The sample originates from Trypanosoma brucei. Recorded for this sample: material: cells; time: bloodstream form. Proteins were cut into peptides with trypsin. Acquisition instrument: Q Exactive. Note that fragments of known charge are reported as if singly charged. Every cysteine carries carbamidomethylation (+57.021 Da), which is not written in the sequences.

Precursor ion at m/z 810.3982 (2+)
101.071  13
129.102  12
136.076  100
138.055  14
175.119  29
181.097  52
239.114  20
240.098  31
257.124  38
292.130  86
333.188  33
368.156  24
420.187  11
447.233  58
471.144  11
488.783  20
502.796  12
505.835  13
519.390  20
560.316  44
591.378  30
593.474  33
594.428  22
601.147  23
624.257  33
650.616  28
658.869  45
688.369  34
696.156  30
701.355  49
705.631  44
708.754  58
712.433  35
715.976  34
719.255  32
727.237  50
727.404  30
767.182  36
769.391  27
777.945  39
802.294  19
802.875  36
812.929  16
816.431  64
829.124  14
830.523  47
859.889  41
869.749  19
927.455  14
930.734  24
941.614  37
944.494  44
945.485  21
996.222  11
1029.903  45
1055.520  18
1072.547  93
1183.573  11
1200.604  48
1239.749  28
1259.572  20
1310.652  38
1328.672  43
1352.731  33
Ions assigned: 136.08 -> immonium Y | 1072.55 -> y9 | 292.13 -> b2 | 816.43 -> y7 | 447.23 -> y4 | 1200.60 -> y10 | 944.49 -> y8 | 560.32 -> y5 | 1328.67 -> y11 | 1310.65 -> y11-H2O | 688.37 -> y6 | 333.19 -> y3 | 175.12 -> y1 | 1055.52 -> y9-NH3 | 927.46 -> y8-NH3 | 101.07 -> immonium Q | 1183.57 -> y10-NH3 | 420.19 -> b3
Rank 1: YQQQQQQQLNSAR (confidence 0.99)
Formula: C66H106N24O24; Monoisotopic mass: 1618.7812 Da; Matched intensity: 37%; Source protein: Uncharacterized protein (Tb11.01.4370, Q382S8); Residues: 632-644; Taxon: Trypanosoma brucei; Observed mass: 1618.782 Da; Order not shown by the fragments: Y1-Q2, S11-A12